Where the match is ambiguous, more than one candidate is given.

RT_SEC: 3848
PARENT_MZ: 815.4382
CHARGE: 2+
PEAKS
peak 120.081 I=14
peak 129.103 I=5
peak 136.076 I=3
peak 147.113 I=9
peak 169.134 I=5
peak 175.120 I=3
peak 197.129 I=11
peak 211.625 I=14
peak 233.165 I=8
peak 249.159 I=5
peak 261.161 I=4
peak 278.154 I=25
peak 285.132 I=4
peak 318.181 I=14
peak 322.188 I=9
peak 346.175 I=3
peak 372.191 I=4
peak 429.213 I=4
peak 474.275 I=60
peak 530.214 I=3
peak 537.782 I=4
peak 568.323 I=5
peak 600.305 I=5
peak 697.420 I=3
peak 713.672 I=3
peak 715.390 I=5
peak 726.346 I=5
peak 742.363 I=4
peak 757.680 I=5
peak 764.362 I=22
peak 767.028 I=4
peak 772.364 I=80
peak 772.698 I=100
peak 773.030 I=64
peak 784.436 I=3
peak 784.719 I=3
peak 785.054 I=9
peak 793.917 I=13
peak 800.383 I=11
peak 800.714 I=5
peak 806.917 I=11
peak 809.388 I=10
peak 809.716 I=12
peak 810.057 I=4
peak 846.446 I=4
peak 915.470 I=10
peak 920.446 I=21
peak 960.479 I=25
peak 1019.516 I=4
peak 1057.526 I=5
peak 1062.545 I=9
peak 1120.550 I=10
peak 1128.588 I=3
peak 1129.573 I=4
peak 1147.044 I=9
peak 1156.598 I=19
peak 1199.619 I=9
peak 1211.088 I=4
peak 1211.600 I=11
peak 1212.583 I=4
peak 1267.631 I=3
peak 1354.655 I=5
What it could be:
1) FIGIHFMNPVPVMK 99%
Modifications: none | Theoretical neutral mass: 1628.8571 Da | Mass error: +2.9 ppm | Bonds covered: 11 of 13 | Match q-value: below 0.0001 | From protein: Hbd, 3-hydroxybutyryl-CoA dehydrogenase (hbd, Q57AT5) | Precursor neutral mass: 1628.862 Da | Order not shown by the fragments: F1-I2, P11-V12
Interpreted peaks:
147.113  y(1)
278.154  y(2)
474.275  y(4)
784.436  y(7)
915.470  y(8)
1062.545  y(9)
1199.619  y(10)
600.305  y(10)^2
261.161  b(2)
318.181  b(3)
568.323  b(5)
715.390  b(6)
846.446  b(7)
960.479  b(8)
1057.526  b(9)
1156.598  b(10)
129.103  y(1)-H2O
233.165  a(2)
806.917  precursor-NH3^2
530.214  int HFMN
120.081  imm. F
Likely co-fragmented peptide: LYSFTVGVPTEDFR [z=2] - y(1) 175.120, y(2) 322.188, y(6) 764.362, y(8) 920.446, y(9) 1019.516, y(11) 1267.631

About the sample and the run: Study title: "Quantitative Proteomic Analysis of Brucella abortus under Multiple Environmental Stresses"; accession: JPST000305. Sample: Brucella abortus. Brucella abortus was exposed for 3 h to seven single stresses (serum, nutrient starvation, acid/heat/salt/osmotic, peroxide/nitric oxide, oxygen deficiency, iron limitation, polymyxin B) and a combined multi-stress, then compared with a control grown in tryptic soy broth. Label-free proteomics quantified the proteome changes, with two biological and two technical replicates per condition. Conditions of this sample: strain: 104-M; material: cells. Digestion: trypsin. These spectra were measured on Q Exactive.